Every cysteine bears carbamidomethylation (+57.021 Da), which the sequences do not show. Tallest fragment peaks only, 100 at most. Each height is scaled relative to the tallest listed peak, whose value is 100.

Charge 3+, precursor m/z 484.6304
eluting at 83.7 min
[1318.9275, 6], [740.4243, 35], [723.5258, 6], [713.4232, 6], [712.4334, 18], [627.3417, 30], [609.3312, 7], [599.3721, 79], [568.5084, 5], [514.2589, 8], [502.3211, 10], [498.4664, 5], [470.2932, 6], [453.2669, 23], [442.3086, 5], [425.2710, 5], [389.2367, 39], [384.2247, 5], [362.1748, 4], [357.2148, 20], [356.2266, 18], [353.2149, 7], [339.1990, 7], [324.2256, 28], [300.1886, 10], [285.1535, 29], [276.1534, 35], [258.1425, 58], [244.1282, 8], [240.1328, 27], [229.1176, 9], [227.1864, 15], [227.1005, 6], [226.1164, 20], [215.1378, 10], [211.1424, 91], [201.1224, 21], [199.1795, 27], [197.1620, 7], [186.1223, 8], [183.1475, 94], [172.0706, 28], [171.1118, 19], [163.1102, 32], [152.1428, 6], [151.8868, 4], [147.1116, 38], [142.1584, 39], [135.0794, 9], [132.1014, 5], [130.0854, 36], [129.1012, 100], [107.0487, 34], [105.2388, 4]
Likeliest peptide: IGNVKDLLPLLEK
Assignment confidence: 0.99
Elemental formula: C67H118N16O19
Calculated mass: 1450.8759 Da
Error: -4.5 ppm
Bond coverage: 10 of 12
From protein: Chaperonin GroEL 2 (groEL2, Q9KXU5)
Residues: 225-237
Species: Streptomyces coelicolor
Residues whose order the peaks leave open: I1-G2, K5-D6
Explained peaks: 129.1012: y1-H2O | 130.0854: y1-NH3 | 147.1116: y1 | 171.1118: b2 | 258.1425: y2-H2O | 276.1534: y2 | 285.1535: b3 | 300.1886: y5++ | 324.2256: internal LLP | 356.2266: a4 | 384.2247: b4 | 389.2367: y3 | 453.2669: internal PLLE | 470.2932: internal KDLL | 502.3211: y4 | 599.3721: y5 | 609.3312: b6-H2O | 627.3417: b6 | 712.4334: a7 | 740.4243: b7

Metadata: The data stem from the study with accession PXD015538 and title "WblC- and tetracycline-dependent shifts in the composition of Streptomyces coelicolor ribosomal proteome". The sample was sourced from Streptomyces coelicolor A3(2). The study tests whether the antibiotic-responsive transcription factor WblC (WhiB7) changes the protein composition of ribosomes during tetracycline stress in Streptomyces coelicolor. 70S ribosome fractions from untreated wild type, tetracycline-treated wild type and tetracycline-treated ΔwblC cells were compared by label-free quantitative proteomics. Experimental condition: strain: A3(2); material: 70S ribosome fraction; genotype: wild type; treatment: untreated. Enzymatic digestion was performed using trypsin. Fragmentation: HCD; instrument: Q Exactive.